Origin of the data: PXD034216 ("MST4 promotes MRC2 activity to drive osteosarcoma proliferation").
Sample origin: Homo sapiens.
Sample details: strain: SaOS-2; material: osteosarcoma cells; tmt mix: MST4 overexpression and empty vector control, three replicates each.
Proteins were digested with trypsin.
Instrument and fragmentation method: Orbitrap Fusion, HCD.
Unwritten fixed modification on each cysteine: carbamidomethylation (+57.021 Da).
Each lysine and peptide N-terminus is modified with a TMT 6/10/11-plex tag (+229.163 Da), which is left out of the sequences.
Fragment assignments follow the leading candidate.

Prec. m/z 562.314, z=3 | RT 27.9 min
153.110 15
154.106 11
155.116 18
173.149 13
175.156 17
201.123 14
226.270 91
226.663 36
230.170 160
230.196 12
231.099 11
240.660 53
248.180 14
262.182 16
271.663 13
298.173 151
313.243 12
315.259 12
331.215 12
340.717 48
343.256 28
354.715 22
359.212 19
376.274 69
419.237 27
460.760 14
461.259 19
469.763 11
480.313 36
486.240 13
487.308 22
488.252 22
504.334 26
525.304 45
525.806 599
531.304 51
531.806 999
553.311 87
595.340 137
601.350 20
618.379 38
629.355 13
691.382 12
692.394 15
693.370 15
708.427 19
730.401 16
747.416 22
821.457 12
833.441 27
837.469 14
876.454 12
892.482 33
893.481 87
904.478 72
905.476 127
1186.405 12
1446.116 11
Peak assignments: 376.27 y1, 504.33 y2, 618.38 y3, 747.42 y4, 343.26 b1, 480.31 b2, 240.66 b2^2, 595.34 b3, 298.17 b3^2, 708.43 b4, 354.72 b4^2, 837.47 b5, 419.24 b5^2, 469.76 b6^2, 487.31 y2-17, 601.35 y3-17, 730.40 y4-17, 460.76 b6-18^2, 315.26 a1, 230.17 whole tag
Interpretation: LHDIETENQK (confidence 0.99)
PTMs: only the fixed ones
Formula: C67[13C]8H123N17[15N]2O24
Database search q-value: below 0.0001
Organism: Homo sapiens
Residues whose order the peaks leave open: none